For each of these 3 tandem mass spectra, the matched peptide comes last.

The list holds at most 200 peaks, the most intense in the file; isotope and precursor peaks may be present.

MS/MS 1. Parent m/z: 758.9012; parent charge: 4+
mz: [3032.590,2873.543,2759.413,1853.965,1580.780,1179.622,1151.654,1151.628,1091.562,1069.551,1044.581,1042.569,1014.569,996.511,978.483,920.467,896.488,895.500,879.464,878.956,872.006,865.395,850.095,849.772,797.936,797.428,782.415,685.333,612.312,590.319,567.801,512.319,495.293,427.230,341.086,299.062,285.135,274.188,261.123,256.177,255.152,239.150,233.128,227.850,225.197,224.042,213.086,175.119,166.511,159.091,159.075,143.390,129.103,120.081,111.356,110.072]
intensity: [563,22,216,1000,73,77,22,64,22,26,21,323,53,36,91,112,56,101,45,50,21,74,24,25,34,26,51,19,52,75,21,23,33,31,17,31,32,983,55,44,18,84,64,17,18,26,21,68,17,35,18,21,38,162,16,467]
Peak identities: H immonium (110.072) | b2-NH3++ (120.081) | W immonium (159.091) | y1+ (175.119) | int PD (213.086) | int PY-CO (233.128) | b2-NH3+ (239.150) | b2+ (256.177) | int PY (261.123) | y2+ (274.188) | int FH (285.135) | b11++ (590.319) | b6+ (612.312) | b8+ (782.415) | y14++ (797.428) | y14++ iso1 (797.936) | b23+++ (849.772) | y15++ (878.956) | y15++ iso1 (879.464) | b9+ (895.500) | b25+++ (920.467) | a10+ (1014.569) | b10+ (1042.569) | y18++ (1069.551) | a11+ (1151.628) | b11+ (1179.622) | y16+ (1853.965) | b25+ (2759.413) | precursor+ (3032.590)
Suggested sequence: VRPGSDGLLFHPYLAGERAPLWNPDVR
Chance of being right: 0.90
Elemental formula: C139H210N40O37 | Precursor mass error: -0.8 ppm | Intensity explained: 86% | Backbone bonds with an ion: 11 of 26

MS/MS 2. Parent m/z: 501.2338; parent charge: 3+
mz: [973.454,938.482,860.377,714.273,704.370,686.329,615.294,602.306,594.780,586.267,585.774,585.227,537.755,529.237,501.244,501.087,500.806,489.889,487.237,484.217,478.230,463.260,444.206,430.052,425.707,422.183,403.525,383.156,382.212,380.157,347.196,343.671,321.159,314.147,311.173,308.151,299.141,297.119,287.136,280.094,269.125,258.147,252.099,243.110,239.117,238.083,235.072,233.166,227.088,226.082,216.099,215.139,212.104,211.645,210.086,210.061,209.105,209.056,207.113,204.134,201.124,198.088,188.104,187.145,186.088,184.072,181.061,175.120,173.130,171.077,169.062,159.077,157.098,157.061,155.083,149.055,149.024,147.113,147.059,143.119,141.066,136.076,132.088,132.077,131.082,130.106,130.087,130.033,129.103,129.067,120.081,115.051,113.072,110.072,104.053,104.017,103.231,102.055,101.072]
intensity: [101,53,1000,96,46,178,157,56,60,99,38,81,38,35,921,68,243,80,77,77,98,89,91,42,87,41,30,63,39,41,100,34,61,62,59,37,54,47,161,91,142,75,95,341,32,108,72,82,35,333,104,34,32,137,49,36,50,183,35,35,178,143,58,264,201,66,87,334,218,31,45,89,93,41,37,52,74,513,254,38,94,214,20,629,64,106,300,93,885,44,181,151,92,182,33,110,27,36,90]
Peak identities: Q immonium (101.072) | E immonium (102.055) | M immonium (104.053) | H immonium (110.072) | y1-H2O+ (129.103) | y1-NH3+ (130.087) | y1-H2O+ iso1 (130.106) | y1+ (147.113) | b2-NH3+ (226.082) | b2-NH3+ iso1 (227.088) | b2+ (243.110) | y2-H2O+ (258.147) | int ANT-H2O (269.125) | int ANT (287.136) | b3-NH3+ (297.119) | y5-H2O++ (299.141) | y5++ (308.151) | b3+ (314.147) | y6++ (343.671) | y3+ (347.196) | y7-NH3++ (422.183) | y4+ (478.230) | y8++ (487.237) | a5+ (501.244) | b5+ (529.237) | y9++ (537.755) | y10-H2O++ (585.774) | y10-NH3++ (586.267) | y10++ (594.780) | y5+ (615.294) | y6+ (686.329) | y7+ (860.377) | y8+ (973.454)
Suggested sequence: NQANTIC[+71.0371]AHMAEK
Chance of being right: 0.90

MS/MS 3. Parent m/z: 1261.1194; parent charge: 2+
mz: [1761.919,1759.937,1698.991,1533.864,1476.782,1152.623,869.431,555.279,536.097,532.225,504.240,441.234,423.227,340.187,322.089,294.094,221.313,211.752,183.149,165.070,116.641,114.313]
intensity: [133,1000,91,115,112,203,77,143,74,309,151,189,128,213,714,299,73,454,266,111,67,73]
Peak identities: a2+ (294.094) | b2+ (322.089) | int PIE (340.187) | int PIET (441.234) | b4+ (532.225) | y5+ (555.279) | y8+ (869.431) | y11+ (1152.623) | y14+ (1476.782) | y17+ (1759.937)
Suggested sequence: M[+15.9949]C[+71.0371]PIETPEGPNIGLINSLSSYAK
Chance of being right: 0.90

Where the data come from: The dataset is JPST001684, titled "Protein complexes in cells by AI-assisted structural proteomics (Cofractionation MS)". Organism of origin: Bacillus subtilis subsp. subtilis str. 168. The proteins underwent trypsin digestion. Instrument | Q Exactive.